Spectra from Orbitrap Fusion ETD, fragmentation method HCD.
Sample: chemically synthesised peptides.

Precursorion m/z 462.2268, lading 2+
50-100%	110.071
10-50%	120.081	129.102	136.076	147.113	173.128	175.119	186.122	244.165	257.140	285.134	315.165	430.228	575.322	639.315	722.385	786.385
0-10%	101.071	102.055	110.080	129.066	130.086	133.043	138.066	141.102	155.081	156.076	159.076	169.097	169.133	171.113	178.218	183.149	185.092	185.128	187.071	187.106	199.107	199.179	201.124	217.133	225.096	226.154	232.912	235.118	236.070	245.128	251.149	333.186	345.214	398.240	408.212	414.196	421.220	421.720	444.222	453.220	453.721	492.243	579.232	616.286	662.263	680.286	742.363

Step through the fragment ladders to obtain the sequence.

Neutral precursor mass: 922.439 Da, from m/z 462.2268 at charge 2+.

y series (read from the C-terminus; start 19.018, water plus a proton):
y1 147.113: +128.095 = K
y2 244.165: +97.052 = P
y3 345.214: +101.049 = T
y4 492.243: +147.029 = M(+15.99)
y5 639.315: +147.072 = F
y6 786.385: +147.070 = F
From the end of the y ladder to the whole peptide (MH+): 137.06 = H

b series, read from the N-terminus, starting from a proton (1.007):
b2 285.134: +284.127 = a gap that may be F + H (this step gives no order)
b4 579.232: +294.098 = a gap that may be F + M(+15.99), or M + Y (this step gives no order)
b5 680.286: +101.054 = T
How far from the last b ion to MH+ minus water? 225.15 = a gap that may be K + P (this step gives no order)

With a calculated mass of 922.437 Da, HFFM[Oxidation]TPK is the matched peptide.

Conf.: 0.99
Fragment assignments: imm(H) at 110.071, imm(F) at 120.081, y1-H2O at 129.102, b2 at 285.134, y2 at 244.165, a2 at 257.140, precursor-CH4SO++ at 430.228, y1 at 147.113, y6 at 786.385, y6-CH4SO at 722.385, y5 at 639.315, y5-CH4SO at 575.322, y1-NH3 at 130.086, b4 at 579.232, y2-H2O at 226.154, precursor-H2O++ at 453.220, b3-H2O at 414.196, y4 at 492.243, TP-CO internal at 171.113, y3 at 345.214, TP internal at 199.107, b5 at 680.286, b5-CH4SO at 616.286